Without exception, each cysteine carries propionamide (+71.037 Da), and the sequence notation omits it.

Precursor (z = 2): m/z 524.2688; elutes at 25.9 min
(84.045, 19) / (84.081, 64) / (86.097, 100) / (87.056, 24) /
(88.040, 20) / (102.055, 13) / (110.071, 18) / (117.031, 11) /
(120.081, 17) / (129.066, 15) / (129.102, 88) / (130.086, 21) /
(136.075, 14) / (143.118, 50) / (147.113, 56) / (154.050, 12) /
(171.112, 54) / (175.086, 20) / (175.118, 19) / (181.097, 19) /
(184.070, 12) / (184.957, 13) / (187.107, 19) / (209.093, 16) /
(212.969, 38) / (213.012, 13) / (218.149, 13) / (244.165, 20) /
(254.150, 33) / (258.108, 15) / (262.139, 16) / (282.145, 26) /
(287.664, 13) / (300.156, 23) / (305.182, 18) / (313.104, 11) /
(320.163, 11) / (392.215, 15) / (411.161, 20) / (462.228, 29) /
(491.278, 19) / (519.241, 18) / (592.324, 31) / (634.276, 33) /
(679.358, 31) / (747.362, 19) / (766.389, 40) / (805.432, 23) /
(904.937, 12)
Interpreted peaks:
| m/z | ion |
|---|---|
| 147.113 | y1+ |
| 218.149 | y2+ |
| 305.182 | y3+ |
| 392.215 | y4+ |
| 491.278 | y5+ |
| 592.324 | y6+ |
| 679.358 | y7+ |
| 766.389 | y8+ |
| 282.145 | b3+ |
| 129.102 | y1-H2O+ |
| 130.086 | y1-NH3+ |
| 287.664 | y6-H2O++ |
| 84.045 | a1+ |
| 254.150 | a3+ |
| 84.081 | imm. K-NH3 |
Proposed sequence: [Gln->pyro-Glu]-QAVSSTVSSAK
Estimated confidence: almost certain
Chemical formula: C43H74N12O18
Bond coverage: 8 of 10
Species: Bos taurus
Observed mass: 1046.523 Da

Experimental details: Species of origin: Bos taurus. The sample: strain: German Holstein; material: kidney cortex and medulla; medium: total mixed ration, 15% crude protein. Digested with trypsin. Spectra from Q Exactive HF.